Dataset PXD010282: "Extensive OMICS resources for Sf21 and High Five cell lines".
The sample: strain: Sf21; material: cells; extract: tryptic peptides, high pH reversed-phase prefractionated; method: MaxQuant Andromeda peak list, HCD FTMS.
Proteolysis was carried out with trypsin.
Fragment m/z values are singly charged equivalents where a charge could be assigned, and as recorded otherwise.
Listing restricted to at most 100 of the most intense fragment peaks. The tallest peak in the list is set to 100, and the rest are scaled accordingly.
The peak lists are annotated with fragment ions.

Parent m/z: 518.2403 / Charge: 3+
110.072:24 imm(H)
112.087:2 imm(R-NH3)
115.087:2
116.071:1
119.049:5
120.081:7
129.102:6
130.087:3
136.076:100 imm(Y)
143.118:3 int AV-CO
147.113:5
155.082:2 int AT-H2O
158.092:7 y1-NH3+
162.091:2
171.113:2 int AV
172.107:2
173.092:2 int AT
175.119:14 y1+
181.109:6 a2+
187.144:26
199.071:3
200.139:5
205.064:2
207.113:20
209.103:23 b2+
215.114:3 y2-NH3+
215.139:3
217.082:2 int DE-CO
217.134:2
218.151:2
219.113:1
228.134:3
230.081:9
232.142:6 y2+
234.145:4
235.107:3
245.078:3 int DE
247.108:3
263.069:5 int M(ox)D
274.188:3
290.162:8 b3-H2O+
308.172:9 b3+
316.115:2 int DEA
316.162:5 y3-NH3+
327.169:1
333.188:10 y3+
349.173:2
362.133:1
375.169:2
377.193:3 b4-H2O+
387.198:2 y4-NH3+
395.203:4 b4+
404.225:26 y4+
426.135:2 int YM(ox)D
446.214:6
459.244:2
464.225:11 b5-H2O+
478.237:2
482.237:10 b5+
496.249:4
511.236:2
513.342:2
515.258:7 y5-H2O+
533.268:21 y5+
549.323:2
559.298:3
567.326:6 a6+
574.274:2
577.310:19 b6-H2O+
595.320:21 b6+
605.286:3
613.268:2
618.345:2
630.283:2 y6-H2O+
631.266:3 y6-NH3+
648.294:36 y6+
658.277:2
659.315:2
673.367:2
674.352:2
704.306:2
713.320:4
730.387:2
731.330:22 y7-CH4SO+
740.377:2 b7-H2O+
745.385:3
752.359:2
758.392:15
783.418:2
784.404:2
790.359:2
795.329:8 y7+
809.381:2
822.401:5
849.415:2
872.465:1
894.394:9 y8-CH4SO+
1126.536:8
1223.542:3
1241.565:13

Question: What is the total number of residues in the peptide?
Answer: 14 residues long.

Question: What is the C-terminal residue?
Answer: R, arginine.

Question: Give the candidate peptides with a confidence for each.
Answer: HAVSSLYM(ox)DEATGR, 99%

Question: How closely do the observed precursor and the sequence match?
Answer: Calculated m/z 518.2402 implies an error of +0.2 ppm.

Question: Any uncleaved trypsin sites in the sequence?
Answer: Zero missed sites.